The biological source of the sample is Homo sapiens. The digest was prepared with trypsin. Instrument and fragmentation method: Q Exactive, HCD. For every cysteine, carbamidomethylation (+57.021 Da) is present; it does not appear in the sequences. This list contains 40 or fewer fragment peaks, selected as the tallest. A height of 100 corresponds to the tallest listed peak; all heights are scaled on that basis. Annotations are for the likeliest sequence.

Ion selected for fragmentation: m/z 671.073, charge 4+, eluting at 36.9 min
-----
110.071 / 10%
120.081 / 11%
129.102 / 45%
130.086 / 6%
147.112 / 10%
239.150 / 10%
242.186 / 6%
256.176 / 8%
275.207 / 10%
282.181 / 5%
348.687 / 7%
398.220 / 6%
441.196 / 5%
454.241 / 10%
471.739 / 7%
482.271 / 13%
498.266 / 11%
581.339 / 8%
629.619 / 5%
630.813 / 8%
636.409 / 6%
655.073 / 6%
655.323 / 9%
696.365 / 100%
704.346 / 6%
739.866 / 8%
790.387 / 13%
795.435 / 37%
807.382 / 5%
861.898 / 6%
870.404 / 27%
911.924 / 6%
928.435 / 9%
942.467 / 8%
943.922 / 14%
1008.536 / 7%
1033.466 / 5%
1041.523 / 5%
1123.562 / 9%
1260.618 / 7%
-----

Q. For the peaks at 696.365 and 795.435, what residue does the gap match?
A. The spacing comes out at 99.070. That corresponds to valine (V), residue mass 99.068.

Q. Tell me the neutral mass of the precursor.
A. (m/z − 1.00728) × 4 = 2680.263 Da.

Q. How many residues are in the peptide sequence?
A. Peptide length = 22 residues.

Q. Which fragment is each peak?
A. y1 +K (147.11), y2 +K (275.21), y5 +TFL (636.41), y8 +NEE (1008.54), y9 +D (1123.56), y10 +H (1260.62), y10^2+ (630.81), y11^2+ +F (704.35), y12^2+ +A (739.87), y13^2+ +T (790.39), y14^2+ +C (870.40), y15^2+ +M(ox) (943.92), y15^3+ (629.62), b2 +VR (256.18), b4 +PE (482.27), b5 +V (581.34), b6 +D (696.37), b6^2+ (348.69), b7 +V (795.44), b7^2+ (398.22), b8 +M(ox) (942.47), b8^2+ (471.74), y1-18 (129.10), y1-17 (130.09), y14-17^2+ (861.90), y15-64^2+ (911.92), b2-17 (239.15), b2-17^2+ (120.08), precursor-64^4+ (655.07), int LK (242.19), int PEVD (441.20), imm. H (110.07), precursor-64^4+ iso1 (655.32)

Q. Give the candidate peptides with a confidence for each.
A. VRPEVDVM(ox)CTAFHDNEETFLKK
Confidence: very strong, 99%

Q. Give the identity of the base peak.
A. The ion at m/z 696.365 is b6, corresponding to the first 6 residues (VRPEVD), charge 1+.

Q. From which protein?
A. Albumin (ALB, P02768), residues 140 to 161.